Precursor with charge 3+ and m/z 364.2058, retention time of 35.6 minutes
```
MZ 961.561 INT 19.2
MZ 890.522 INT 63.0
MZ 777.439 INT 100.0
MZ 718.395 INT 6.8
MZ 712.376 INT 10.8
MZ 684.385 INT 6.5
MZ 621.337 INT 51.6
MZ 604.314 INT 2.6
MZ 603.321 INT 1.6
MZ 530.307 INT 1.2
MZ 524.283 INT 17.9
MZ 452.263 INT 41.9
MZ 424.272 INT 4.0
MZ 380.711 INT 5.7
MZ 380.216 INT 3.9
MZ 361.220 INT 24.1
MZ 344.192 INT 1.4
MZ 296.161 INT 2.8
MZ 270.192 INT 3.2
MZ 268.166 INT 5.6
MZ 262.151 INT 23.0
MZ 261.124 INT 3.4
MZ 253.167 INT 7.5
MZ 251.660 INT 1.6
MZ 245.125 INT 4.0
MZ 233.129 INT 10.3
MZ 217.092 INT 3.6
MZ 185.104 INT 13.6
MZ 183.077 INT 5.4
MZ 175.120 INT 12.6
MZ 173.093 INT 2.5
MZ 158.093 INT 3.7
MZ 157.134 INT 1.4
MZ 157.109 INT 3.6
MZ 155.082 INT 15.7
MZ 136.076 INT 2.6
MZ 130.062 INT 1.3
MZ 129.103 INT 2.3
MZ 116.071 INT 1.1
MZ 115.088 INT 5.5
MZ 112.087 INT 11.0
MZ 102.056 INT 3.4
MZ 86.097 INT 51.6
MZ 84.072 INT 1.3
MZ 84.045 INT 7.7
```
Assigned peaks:
* 175.120 = y1
* 262.151 = y2
* 361.220 = y3
* 524.283 = y4
* 621.337 = y5
* 777.439 = y6
* 890.522 = y7
* 961.561 = y8
* 157.109 = y1-H2O
* 158.093 = y1-NH3
* 245.125 = y2-NH3
* 344.192 = y3-NH3
* 603.321 = y5-H2O
* 604.314 = y5-NH3
* 380.216 = y6-H2O^2+
* 380.711 = y6-NH3^2+
* 183.077 = b2-H2O
* 296.161 = b3-H2O
* 452.263 = b4-H2O
* 712.376 = b6-H2O
* 102.056 = a1
* 173.093 = a2
* 233.129 = PY-CO internal
* 261.124 = PY internal
* 270.192 = IR internal
* 530.307 = IRPY internal
* 84.045 = E-H2O immonium
* 86.097 = L/I immonium
* 112.087 = R-NH3 immonium
* 136.076 = Y immonium
Top candidate: EAIRPYVSR (99%)
Error: +2.3 ppm
Explained intensity: 86%
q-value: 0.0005
Observed mass: 1089.596 Da
Order not shown by the fragments: none

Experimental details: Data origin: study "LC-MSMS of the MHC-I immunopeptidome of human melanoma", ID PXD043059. The analysed material came from Homo sapiens. Data were acquired on peptides that had not been treated with a protease. MS used: orbitrap.